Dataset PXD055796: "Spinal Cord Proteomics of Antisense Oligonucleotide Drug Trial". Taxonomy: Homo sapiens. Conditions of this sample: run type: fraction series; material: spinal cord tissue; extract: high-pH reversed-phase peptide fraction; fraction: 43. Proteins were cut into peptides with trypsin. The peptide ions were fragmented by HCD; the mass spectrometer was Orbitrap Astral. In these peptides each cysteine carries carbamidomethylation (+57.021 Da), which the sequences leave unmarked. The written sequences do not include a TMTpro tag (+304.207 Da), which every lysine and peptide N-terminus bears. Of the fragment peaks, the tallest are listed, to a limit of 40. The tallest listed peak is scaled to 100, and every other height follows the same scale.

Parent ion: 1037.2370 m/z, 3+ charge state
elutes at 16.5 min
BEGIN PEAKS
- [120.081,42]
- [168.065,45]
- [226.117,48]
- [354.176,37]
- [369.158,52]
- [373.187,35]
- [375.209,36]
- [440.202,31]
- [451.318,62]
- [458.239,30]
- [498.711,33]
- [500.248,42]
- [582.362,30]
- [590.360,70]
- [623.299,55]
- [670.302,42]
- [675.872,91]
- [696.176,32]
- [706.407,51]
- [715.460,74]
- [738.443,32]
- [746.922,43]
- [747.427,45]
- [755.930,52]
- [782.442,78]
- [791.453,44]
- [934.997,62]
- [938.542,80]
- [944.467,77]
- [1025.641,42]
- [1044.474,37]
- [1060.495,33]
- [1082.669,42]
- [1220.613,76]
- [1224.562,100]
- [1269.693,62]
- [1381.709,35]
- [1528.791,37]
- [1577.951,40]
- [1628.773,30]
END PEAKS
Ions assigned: y1 = 451.32 | b4 = 715.46 | y4 = 738.44 | y6 = 938.54 | b8 = 1025.64 | b9 = 1082.67 | y11 = 1528.79
Possible sequences: {"ITPVPGGVGPMTVAMLMQSTVESAK": "fair, 75%", "something unlisted": "speculative, 25%"}
Neutral mass: 3108.689 Da